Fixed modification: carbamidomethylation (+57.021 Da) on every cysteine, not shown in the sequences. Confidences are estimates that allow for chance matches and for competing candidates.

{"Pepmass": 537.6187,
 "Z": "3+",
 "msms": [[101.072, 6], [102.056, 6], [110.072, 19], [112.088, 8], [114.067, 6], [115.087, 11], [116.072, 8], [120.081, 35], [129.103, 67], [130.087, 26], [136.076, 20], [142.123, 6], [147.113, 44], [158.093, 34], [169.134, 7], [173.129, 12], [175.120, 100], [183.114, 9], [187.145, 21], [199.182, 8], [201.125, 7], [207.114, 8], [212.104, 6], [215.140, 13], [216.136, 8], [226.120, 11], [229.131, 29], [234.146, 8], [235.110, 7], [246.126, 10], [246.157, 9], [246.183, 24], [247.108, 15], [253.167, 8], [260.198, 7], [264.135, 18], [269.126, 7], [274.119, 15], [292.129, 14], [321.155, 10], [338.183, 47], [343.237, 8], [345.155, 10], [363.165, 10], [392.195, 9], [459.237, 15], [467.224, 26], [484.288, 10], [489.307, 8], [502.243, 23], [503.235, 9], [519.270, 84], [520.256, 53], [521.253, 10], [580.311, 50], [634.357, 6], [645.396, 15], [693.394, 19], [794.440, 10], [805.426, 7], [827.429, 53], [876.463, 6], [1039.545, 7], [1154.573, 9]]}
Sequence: ITNKDGSTTIIEYR
Chance of being right: 99%
Elemental formula: C69H115N19O25; Calculated mass: 1609.8312 Da; Mass error: +1.9 ppm; Cleavages seen: 9 of 13; Protein match: Eukaryotic translation initiation factor 3 subunit G (eif3g, Q6MFP4); Position in protein: 29-42; Stretches of unproven order: I1-T2, N3-K4, G6-T8
Labelled peaks:
| m/z | ion |
|---|---|
| 102.056 | imm. E |
| 112.088 | imm. R-NH3 |
| 136.076 | imm. Y |
| 158.093 | y1-NH3 |
| 175.120 | y1 |
| 187.145 | a2 |
| 215.140 | b2 |
| 321.155 | y2-NH3 |
| 338.183 | y2 |
| 467.224 | y3 |
| 580.311 | y4 |
| 693.394 | y5 |
| 794.440 | y6 |
| 1039.545 | y9 |
| 1154.573 | y10 |

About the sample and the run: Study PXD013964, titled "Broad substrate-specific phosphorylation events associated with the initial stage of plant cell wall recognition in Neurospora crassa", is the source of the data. Source organism: Neurospora crassa. Recorded for this sample: strain: FGSC 2489; genotype: wild type; medium: Vogel's salts, pre-grown on 2% sucrose; treatment: D-xylose; dose: 2 mM; time: 2 minute. Digestion of the proteins employed trypsin. The spectra were recorded on Q Exactive.